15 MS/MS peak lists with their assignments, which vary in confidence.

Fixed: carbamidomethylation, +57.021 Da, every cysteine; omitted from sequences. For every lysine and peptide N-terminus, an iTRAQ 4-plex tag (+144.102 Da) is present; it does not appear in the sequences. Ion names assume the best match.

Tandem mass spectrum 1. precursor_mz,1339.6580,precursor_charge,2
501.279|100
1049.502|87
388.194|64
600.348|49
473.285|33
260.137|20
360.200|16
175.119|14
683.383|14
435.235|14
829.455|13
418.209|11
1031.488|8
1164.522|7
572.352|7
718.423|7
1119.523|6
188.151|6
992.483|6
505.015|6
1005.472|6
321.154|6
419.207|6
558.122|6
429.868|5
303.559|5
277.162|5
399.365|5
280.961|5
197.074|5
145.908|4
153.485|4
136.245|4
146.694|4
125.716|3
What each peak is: y1 +R (175.119); y3 +PY (435.235); y9 (992.483); y10 +G (1049.502); y11 +N(+0.98) (1164.522); b1 +D (260.137); b2 +Q (388.194); b3 +L (501.279); b4 +V (600.348); b6 +TQ (829.455); y2-17 (321.154); y3-17 (418.209); y10-18 (1031.488); b5-18 (683.383); a2 (360.200); a3 (473.285); a4 (572.352)
Top candidate: DQLVTQLQWQEN(+0.98)GPASSNTPYR via the M+1 peak
Reliability: 90%
Alternatives: none
From protein: Guanine nucleotide-exchange factor SEC12 (Preb, Q9WUQ2)
Order taken from the database: T5-Q6, L7-E11, P14-T19, P20-Y21

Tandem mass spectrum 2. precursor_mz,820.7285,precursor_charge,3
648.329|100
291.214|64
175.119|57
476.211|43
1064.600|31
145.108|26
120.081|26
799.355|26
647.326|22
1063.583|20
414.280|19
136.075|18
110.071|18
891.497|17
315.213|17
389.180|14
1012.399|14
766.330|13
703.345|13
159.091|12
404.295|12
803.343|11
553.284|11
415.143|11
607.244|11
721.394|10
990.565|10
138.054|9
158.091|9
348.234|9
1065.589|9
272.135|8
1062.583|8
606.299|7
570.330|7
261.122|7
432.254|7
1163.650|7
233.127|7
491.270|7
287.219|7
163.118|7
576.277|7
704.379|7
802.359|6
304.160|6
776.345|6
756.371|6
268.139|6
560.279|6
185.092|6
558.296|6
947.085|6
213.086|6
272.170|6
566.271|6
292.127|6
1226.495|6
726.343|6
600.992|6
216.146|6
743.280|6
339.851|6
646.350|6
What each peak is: y1 +R (175.119); y6 (721.394); y8 +AV (891.497); y9 +V (990.565); b4 (553.284); b6 +MD (799.355); b10^2 (607.244); y1-17 (158.091); b4-18^2 (268.139); int DPDS (415.143); imm. H (110.071); imm. Y (136.075); cleaved tag (145.108)
Top candidate: HAAEMDPDSDAGQVAVALAYQR via the M+1 peak
Reliability: 80%
Alternatives: other 20%

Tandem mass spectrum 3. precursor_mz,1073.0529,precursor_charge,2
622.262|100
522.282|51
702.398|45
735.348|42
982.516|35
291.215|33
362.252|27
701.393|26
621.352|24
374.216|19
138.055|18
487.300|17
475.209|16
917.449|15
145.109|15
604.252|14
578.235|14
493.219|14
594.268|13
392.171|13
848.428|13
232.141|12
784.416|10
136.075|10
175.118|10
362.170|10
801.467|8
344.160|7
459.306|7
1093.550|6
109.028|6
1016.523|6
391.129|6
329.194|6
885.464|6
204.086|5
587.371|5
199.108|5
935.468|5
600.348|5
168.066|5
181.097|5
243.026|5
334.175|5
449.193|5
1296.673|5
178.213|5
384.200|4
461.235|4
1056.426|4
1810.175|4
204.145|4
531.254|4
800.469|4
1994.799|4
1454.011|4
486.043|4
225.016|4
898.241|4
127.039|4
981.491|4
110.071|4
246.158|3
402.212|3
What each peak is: y1 +K (291.215); y2 +A (362.252); y3 +C (522.282); y4 +V (621.352); y5 +Y (784.416); y6 +T (885.464); y7 +P (982.516); y10 +SVQ (1296.673); b1 +S (232.141); b2 +C (392.171); b3 +T (493.219); b4 +E (622.262); b5 +I (735.348); b6 +L (848.428); b7 +S (935.468); y8-17 (1093.550); b3-18 (475.209); b4-18 (604.252); b7-18 (917.449); b8-18 (1016.523); a1 (204.145); a4 (594.268); int PT-18 (181.097); int PT (199.108); int PTY-18 (344.160); int PTY (362.170); int CTE (391.129); imm. Y (136.075); cleaved tag (145.109)
Top candidate: SCTEILSVQPTYVCAK via the M+1 peak
Reliability: 99%
Alternatives: none
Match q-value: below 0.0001
From protein: Anthrax toxin receptor-like (Antxrl, Q8BVM2)
Order taken from the database: V8-Q9

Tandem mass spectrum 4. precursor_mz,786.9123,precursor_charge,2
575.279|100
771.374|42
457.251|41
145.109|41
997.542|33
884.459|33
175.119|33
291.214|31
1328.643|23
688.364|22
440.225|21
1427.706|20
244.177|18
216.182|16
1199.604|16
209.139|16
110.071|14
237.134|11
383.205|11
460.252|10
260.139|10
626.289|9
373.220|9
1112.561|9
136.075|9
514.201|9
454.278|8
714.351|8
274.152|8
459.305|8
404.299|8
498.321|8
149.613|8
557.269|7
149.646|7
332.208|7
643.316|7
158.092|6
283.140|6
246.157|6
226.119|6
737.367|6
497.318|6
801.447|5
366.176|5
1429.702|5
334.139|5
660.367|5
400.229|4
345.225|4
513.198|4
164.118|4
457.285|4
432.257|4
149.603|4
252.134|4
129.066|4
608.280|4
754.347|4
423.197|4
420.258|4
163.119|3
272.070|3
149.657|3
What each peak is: y1 +R (175.119); y3 +PQ (400.229); y4 +G (457.251); y6 +GE (643.316); y7 +A (714.351); y8 +G (771.374); y9 +I (884.459); y10 +I (997.542); y11 +D (1112.561); y12 +S (1199.604); y13 +E (1328.643); b1 +V (244.177); b2 +E (373.220); b3 +S (460.252); b4 +D (575.279); b5 +I (688.364); b6 +I (801.447); y1-17 (158.092); y3-17 (383.205); y4-17 (440.225); y6-17 (626.289); y8-17 (754.347); b4-18 (557.269); a1 (216.182); a2 (345.225); a3 (432.257); a5 (660.367); int GA (129.066); int PQ (226.119); int GPQ (283.140); cleaved tag (145.109)
Top candidate: VESDIIGAGEGPQR via the M+1 peak
Reliability: 99%
Alternatives: none
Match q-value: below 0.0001
From protein: Transmembrane protein 239 (Tmem239, Q9DA47)
Order taken from the database: G9-E10, P12-Q13

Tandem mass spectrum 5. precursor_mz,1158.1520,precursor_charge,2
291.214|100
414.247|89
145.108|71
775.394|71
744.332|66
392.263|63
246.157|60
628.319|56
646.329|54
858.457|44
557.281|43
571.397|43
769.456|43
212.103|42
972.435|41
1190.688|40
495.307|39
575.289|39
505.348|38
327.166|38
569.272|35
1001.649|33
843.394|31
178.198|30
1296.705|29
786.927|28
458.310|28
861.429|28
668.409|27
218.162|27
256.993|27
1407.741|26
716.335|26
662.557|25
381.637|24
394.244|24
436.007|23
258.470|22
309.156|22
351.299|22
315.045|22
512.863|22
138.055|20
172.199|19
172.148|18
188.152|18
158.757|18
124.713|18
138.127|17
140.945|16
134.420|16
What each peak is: y1 +K (291.214); y2 +T (392.263); y3 +L (505.348); y4 +Y (668.409); y5 +T (769.456); y9 (1190.688); b1 +T (246.157); b3 +PA (414.247); a1 (218.162); int PNP (309.156); int PQT (327.166); cleaved tag (145.108)
Top candidate: TPAPSPQTSLPNPITYLTK via the M+1 peak
Reliability: 90%
Alternatives: none
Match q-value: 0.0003
From protein: NADH dehydrogenase [ubiquinone] 1 beta subcomplex subunit 10 (Ndufb10, Q9DCS9)
Order taken from the database: P2-A3, P4-L10, P11-I14

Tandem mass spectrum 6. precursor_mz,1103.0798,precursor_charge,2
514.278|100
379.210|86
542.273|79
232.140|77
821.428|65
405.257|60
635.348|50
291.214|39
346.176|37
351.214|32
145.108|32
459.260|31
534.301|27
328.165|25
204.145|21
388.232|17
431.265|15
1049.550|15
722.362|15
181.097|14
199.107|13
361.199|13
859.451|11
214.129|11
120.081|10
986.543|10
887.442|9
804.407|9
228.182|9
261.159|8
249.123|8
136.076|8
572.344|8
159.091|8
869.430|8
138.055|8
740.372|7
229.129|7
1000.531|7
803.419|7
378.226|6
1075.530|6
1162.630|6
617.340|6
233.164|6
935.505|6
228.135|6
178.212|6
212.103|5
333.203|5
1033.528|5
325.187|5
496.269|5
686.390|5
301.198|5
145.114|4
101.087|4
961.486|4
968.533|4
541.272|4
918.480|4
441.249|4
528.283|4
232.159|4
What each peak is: y1 +K (291.214); y2 +N (405.257); y3 +E (534.301); y4 +T (635.348); y5 +W (821.428); b1 +S (232.140); b2 +F (379.210); b3 +Y (542.273); b5 +PT (740.372); b6 +F (887.442); b7 +L (1000.531); y2-17 (388.232); y4-18 (617.340); y5-18 (803.419); y5-17 (804.407); y7-17 (1075.530); b2-18 (361.199); b5-18 (722.362); b6-18 (869.430); a1 (204.145); a2 (351.214); a3 (514.278); a6 (859.451); int PT-18 (181.097); int PT (199.107); int FL-28 (233.164); int TF (249.123); int FL (261.159); int PTF-18 (328.165); int PTF (346.176); int PTFL (459.260); int PTFLI (572.344); imm. F (120.081); imm. Y (136.076); imm. W (159.091); cleaved tag (145.108)
Top candidate: SFYPTFLIN(+0.98)RWTENK
Reliability: 85%
Alternatives: other 15%
From protein: Flavin-containing monooxygenase (Gm4846, B2RWH8)
Order taken from the database: P4-T5, I8-R10

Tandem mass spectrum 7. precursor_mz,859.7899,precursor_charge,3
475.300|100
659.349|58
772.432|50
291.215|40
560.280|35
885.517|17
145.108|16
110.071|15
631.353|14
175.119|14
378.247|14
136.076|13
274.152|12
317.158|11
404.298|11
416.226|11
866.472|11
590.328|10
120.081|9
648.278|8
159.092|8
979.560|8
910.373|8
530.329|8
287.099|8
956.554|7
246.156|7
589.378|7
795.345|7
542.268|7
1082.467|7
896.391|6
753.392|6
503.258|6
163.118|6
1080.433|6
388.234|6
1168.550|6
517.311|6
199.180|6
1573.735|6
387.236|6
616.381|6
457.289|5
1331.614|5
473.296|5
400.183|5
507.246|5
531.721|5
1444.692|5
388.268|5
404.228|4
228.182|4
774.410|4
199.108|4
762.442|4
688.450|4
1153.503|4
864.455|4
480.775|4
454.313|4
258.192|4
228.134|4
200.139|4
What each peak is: y1 +K (291.215); y2 +S (378.247); y3 +P (475.300); y4 +D (590.328); y5 +Y (753.392); y6 +L (866.472); y7 +I (979.560); b2 +GD (317.158); b3 +V (416.226); b4 +S (503.258); b5 +G (560.280); b6 +V (659.349); b7 +L (772.432); b8 +I (885.517); b9 +A (956.554); y3-18 (457.289); b5-18 (542.268); a3 (388.234); a6 (631.353); int NI-28 (200.139); int NI (228.134); int N(+0.98)GN (287.099); int N(+0.98)GNI (400.183); imm. Y (136.076); cleaved tag (145.108)
Top candidate: GDVSGVLIAGGEN(+0.98)GNIILYDPSK
Reliability: 80%
Alternatives: GDVSGVLIAGGENGN(+0.98)IILYDPSK 10%
From protein: Protein transport protein Sec31A (Sec31a, Q3UPL0)

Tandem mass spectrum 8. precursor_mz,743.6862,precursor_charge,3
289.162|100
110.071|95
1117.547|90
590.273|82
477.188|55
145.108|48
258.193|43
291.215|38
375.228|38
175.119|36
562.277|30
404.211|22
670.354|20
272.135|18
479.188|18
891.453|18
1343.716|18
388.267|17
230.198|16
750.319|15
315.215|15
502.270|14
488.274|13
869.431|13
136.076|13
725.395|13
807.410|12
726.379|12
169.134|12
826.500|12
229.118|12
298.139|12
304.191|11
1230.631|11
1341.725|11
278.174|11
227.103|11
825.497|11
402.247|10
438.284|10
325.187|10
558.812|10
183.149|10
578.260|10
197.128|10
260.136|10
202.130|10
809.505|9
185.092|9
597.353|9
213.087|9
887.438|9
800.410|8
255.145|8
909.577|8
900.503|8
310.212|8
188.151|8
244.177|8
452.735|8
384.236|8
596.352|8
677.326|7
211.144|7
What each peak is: y1 +R (175.119); y2 +N (289.162); y7 (750.319); b1 +D (260.136); b3 +CG (477.188); b4 +I (590.273); b6 +PL (800.410); b7 +S (887.438); y2-17 (272.135); b7-18 (869.431); a4 (562.277); imm. H (110.071); cleaved tag (145.108)
Top candidate: DCGIPLSHLQVDGGMTN(+0.98)NR
Reliability: 85%
Alternatives: other 15%
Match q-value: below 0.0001
From protein: Glycerol kinase 2 (Gk2, Q9WU65)
Order taken from the database: C2-G3, P5-L6, H8-D12, G13-N17

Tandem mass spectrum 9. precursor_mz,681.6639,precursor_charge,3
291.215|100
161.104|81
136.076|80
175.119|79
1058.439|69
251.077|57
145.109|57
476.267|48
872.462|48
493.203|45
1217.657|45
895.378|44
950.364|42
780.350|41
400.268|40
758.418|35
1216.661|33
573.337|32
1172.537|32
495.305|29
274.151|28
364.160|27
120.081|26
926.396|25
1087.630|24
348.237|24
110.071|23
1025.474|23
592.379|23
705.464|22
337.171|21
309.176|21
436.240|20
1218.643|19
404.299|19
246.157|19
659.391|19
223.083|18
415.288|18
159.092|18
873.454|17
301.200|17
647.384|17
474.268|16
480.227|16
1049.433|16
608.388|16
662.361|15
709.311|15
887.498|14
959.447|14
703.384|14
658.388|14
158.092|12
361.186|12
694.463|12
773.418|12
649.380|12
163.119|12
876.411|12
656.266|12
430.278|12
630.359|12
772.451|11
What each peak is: y1 +R (175.119); y5 (709.311); y6 +A (780.350); y7 +N(+0.98) (895.378); y8 +Y (1058.439); b4 (573.337); b5 +G (630.359); b6 +Q (758.418); b7 +N (872.462); y1-17 (158.092); imm. Y (136.076); cleaved tag (145.109)
Top candidate: LSLDGQNIYN(+0.98)ACCTLR
Reliability: 85%
Alternatives: other 15%
From protein: Polypyrimidine tract-binding protein 1 (Ptbp1, P17225)
Order taken from the database: L1-D4, C12-L15

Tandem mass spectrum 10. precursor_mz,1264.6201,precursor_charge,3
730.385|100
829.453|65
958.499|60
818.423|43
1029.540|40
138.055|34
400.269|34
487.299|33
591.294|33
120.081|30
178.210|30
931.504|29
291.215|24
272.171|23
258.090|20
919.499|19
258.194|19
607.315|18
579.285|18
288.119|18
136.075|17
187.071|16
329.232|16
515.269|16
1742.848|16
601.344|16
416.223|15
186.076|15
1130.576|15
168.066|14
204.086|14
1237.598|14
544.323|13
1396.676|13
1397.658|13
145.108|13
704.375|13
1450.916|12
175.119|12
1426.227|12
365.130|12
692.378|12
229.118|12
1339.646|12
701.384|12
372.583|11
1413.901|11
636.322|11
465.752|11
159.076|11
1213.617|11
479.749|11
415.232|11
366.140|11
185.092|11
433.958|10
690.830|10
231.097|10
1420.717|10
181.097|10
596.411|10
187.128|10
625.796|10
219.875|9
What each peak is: y1 +R (175.119); y2 +P (272.171); y4 +GS (416.223); y5 +Y (579.285); y6 +L (692.378); y8 +LN (919.499); y11 +PCY (1339.646); y12 +G (1396.676); b1 +I (258.194); b2 +A (329.232); b3 +A (400.269); b4 +S (487.299); b5 +G (544.323); b6 +G (601.344); b7 +E (730.385); b8 +V (829.453); b9 +E (958.499); b10 +A (1029.540); b11 +T (1130.576); b12-18 (1213.617); int AS (159.076); int SP (185.092); int GE (187.071); int EV (229.118); int ET (231.097); int PC (258.090); int TGE (288.119); imm. F (120.081); imm. Y (136.075); cleaved tag (145.108)
Top candidate: IAASGGEVEATTGETEVGFVPTFGPCYLNLYGSPR via the M+1 peak
Reliability: 99%
Alternatives: none
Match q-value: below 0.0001
From protein: Myoferlin (Myof, Q69ZN7)
Order taken from the database: T12-F23, P25-Y27, L28-N29, G32-S33

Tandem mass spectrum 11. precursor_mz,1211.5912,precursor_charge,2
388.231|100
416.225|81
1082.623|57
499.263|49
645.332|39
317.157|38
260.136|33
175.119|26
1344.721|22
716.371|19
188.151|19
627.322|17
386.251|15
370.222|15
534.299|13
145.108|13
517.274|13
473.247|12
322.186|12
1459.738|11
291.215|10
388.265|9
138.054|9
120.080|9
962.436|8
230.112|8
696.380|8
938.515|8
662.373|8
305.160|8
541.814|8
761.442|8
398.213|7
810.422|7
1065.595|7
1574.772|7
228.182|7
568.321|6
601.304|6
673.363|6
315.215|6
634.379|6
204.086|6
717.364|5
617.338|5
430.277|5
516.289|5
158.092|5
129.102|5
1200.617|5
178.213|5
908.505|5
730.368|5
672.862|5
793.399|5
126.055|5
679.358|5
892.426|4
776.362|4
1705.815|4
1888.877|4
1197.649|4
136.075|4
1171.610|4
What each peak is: y1 +R (175.119); y2 +F (322.186); y4 +FV (568.321); y5 +Q (696.380); y6 +N (810.422); y7 +K (1082.623); y8 +D (1197.649); y9 +F (1344.721); y9^2 (672.862); y10 +D (1459.738); y10^2 (730.368); y11 +D (1574.772); y12 +M (1705.815); b1 +D (260.136); b2 +G (317.157); b3 +V (416.225); b4 +T (517.274); b5 +Q (645.332); b6 +A (716.371); b8 +MD (962.436); y1-17 (158.092); y2-17 (305.160); y5-17 (679.358); y6-17 (793.399); y7-17 (1065.595); b3-18 (398.213); b4-18 (499.263); b5-18 (627.322); a3 (388.231); a5 (617.338); int TQ (230.112); int KNQF (662.373); imm. F (120.080); cleaved tag (145.108); y9^2+i (673.363)
Top candidate: DGVTQAMDDFDKNQFVFR via the M+1 peak
Reliability: 99%
Alternatives: none
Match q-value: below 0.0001
From protein: Ciliary microtubule inner protein 2A (Cimip2a, Q9D4K5)
Order taken from the database: F15-V16

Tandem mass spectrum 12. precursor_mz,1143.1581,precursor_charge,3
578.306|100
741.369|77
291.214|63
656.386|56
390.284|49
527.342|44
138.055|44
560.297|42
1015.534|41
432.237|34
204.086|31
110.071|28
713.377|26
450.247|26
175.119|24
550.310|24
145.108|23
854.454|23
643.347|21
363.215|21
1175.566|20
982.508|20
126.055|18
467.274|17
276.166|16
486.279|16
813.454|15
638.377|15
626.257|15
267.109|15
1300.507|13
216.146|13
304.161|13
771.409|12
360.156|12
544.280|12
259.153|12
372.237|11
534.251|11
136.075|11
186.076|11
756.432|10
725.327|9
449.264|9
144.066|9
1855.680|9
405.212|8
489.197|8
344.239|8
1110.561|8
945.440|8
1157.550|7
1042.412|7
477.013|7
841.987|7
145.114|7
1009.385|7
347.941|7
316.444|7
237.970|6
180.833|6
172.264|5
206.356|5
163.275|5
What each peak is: y1 +R (175.119); y2 +T (276.166); y3 +E (405.212); y4 +E (534.251); y8 (1009.385); y10 +YQ (1300.507); b1 +N (259.153); b2 +L (372.237); b3 +N (486.279); b7 (945.440); a2 (344.239); imm. H (110.071); imm. Y (136.075); cleaved tag (145.108)
Top candidate: NLNSENEQLQEHCAMAIYQCAEDEETR via the M+1 peak
Reliability: 35%
Alternatives: NLNSENEQLQ(+0.98)EHCAMAIYQCAEDEETR 30%; NLNSENEQ(+0.98)LQEHCAMAIYQCAEDEETR 20%; other 15%
From protein: Outer dynein arm-docking complex subunit 2 (Odad2, B2RY50)

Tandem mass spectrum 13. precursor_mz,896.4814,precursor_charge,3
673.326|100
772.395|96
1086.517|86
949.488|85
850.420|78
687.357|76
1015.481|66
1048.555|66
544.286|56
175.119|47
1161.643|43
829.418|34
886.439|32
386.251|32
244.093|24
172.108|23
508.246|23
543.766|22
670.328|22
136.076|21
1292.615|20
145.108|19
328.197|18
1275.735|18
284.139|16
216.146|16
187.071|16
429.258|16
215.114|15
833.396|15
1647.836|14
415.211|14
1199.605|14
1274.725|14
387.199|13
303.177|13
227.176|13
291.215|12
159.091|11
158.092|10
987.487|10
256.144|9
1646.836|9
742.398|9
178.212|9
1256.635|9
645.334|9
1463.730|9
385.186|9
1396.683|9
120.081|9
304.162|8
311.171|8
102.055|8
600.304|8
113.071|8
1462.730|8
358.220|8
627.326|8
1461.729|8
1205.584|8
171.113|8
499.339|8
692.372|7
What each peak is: y1 +R (175.119); y2 +Q (303.177); y5 +PWT (687.357); y6 +Y (850.420); y7 +V (949.488); y8 +V (1048.555); y9 +L (1161.643); y10 +L (1274.725); b2 +VN (358.220); b3 +A (429.258); b4 +D (544.286); b5 +E (673.326); b6 +V (772.395); b7 +G (829.418); b8 +G (886.439); b9 +E (1015.481); b10 +A (1086.517); b11 +L (1199.605); y1-17 (158.092); y3-17 (387.199); y5-17 (670.328); y6-17 (833.396); a5 (645.334); a9 (987.487); int LG (171.113); int AD (187.071); int LL (227.176); int GGE (244.093); int PW-28 (256.144); int PW (284.139); int PWT (385.186); imm. E (102.055); imm. Y (136.076); imm. W (159.091); cleaved tag (145.108); y10+i (1275.735)
Top candidate: VNADEVGGEALGRLLVVYPWTQR via the M+1 peak
Reliability: 99%
Alternatives: none
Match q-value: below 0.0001
Order taken from the database: V1-N2, G12-R13, P19-T21

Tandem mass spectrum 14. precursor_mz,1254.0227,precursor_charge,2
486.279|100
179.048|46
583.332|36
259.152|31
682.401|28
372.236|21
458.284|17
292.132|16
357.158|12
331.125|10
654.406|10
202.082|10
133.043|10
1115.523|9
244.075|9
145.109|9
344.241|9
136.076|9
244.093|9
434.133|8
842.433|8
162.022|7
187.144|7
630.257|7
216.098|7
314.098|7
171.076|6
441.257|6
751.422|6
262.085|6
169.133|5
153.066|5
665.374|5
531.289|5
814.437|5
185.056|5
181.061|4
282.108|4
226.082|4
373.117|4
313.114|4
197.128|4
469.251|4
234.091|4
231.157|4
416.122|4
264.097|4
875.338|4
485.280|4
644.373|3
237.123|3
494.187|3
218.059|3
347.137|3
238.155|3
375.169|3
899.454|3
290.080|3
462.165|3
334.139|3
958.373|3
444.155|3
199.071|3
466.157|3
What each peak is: y1 +C (179.048); y2 +L (292.132); b1 +N (259.152); b2 +L (372.236); b3 +N (486.279); b4 +P (583.332); b5 +V (682.401); b6 +C (842.433); b7 +G (899.454); b9 +TD (1115.523); y3-18 (375.169); b3-17 (469.251); b5-17 (665.374); a1 (231.157); a2 (344.241); a3 (458.284); a5 (654.406); a6 (814.437); int PV-28 (169.133); int PV (197.128); int SN (202.082); int NT (216.098); int CG (218.059); int NE-18 (226.082); int CT-28 (234.091); int CT-18 (244.075); int NE (244.093); int CT (262.085); int EC (290.080); int SNE-18 (313.114); int SNE (331.125); int MNT (347.137); int PVC (357.158); int CGTD (434.133); int TDMN (462.165); int YSNE (494.187); int PVCGTD (630.257); imm. C(cam) (133.043); imm. Y (136.076); cleaved tag (145.109)
Top candidate: NLNPVCGTDMNTYSNECTLC
Reliability: 99%
Alternatives: none
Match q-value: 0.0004
From protein: Serine protease inhibitor Kazal-type 2 (Spink2, Q8BMY7)
Order taken from the database: T8-D9, M10-T18

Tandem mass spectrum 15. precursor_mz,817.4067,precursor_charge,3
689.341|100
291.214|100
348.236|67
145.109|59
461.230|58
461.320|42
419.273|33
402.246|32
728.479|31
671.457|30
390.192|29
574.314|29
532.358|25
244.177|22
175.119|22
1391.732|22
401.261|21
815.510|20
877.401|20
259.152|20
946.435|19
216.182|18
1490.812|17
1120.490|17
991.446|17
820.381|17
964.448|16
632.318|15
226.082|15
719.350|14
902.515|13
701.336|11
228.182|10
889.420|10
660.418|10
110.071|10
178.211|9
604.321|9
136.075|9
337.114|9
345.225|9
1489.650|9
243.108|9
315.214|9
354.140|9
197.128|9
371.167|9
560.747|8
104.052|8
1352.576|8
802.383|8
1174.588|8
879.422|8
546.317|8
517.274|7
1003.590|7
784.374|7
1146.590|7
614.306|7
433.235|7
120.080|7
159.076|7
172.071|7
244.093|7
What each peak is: y1 +K (291.214); y2 +Q (419.273); y3 +I (532.358); y4 +Q (660.418); y6 +NQ (902.515); b1 +N (259.152); b2 +M (390.192); b3 +A (461.230); b4 +L (574.314); b5 +D (689.341); b6 +M (820.381); b7 +G (877.401); b8 +N (991.446); b9 +E (1120.490); y2-18 (401.261); y2-17 (402.246); a3 (433.235); a4 (546.317); int GN (172.071); int NE-18 (226.082); int QN (243.108); int NE (244.093); int QNQ (371.167); imm. M (104.052); cleaved tag (145.109)
Top candidate: NMALDMGNEIDAQNQQIQK via the M+1 peak
Reliability: 99%
Alternatives: none
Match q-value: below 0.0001
From protein: Synaptosomal-associated protein 23 (Snap23, O09044)
Order taken from the database: I10-Q13, N14-Q15

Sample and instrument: Organism: Mus musculus. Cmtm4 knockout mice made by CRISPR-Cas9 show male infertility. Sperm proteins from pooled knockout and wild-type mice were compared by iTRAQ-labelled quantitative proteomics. Conditions of this sample: material: sperm; itraq mix: Cmtm4 knockout and wild type. Cleaved with trypsin. Note that the instrument was Q Exactive.